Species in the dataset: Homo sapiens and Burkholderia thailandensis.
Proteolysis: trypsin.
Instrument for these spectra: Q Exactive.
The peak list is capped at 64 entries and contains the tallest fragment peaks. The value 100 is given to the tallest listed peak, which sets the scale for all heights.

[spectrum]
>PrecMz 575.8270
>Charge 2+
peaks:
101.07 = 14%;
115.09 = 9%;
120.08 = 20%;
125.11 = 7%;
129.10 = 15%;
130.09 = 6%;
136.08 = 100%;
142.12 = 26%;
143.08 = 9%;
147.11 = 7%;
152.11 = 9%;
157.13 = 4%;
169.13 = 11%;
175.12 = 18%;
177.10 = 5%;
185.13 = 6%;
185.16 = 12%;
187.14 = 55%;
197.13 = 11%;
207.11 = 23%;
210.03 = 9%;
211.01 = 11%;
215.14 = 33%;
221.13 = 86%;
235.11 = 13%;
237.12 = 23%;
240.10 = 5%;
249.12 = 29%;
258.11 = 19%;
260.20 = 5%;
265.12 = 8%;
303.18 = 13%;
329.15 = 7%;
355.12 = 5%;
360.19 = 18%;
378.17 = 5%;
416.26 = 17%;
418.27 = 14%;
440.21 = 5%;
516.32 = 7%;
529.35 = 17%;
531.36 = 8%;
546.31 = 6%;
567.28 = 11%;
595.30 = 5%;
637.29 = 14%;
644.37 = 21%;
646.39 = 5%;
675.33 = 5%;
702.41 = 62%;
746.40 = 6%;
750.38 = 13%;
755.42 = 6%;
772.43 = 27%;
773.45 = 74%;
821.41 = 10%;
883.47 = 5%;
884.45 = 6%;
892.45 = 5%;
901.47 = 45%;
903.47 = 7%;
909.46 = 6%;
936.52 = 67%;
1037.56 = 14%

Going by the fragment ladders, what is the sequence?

The neutral mass of the precursor (m/z 575.8270, 2+) is 1149.639 Da.

y ladder, read from the C-terminal end, beginning with water plus a proton (19.018):
y1 147.11: +128.09 = K
y2 260.20: +113.09 = L/I
y4 418.27: +158.07 = possibly A + S, or G + T (order not shown)
y5 531.36: +113.09 = L/I
y7 702.41: +171.05 = possibly G + N (order not shown)
y8 773.45: +71.04 = A
y9 936.52: +163.07 = Y
y10 1037.56: +101.04 = T
Subtracting the last y ion from MH+: 113.09 = L/I

Sequence with mass gaps: LTYA<171.05>L<158.07>LK. Leu and Ile weigh the same, so both are written L.

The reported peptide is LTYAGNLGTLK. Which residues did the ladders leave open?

171.05 Da is GN, whose residues add up to 171.064.
158.07 Da is GT, whose residues add up to 158.069.
Peptide mass: 1149.639 Da (calculated).

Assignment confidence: 99%
Identified fragments: 129.10 (y1-18) | 130.09 (y1-17) | 136.08 (immonium Y) | 147.11 (y1) | 187.14 (a2) | 197.13 (b2-18) | 207.11 (internal-YA-28) | 215.14 (b2) | 235.11 (internal-YA) | 237.12 (internal-TY-28) | 260.20 (y2) | 265.12 (internal-TY) | 360.19 (b3-18) | 418.27 (y4) | 531.36 (y5) | 702.41 (y7) | 773.45 (y8) | 936.52 (y9) | 1037.56 (y10)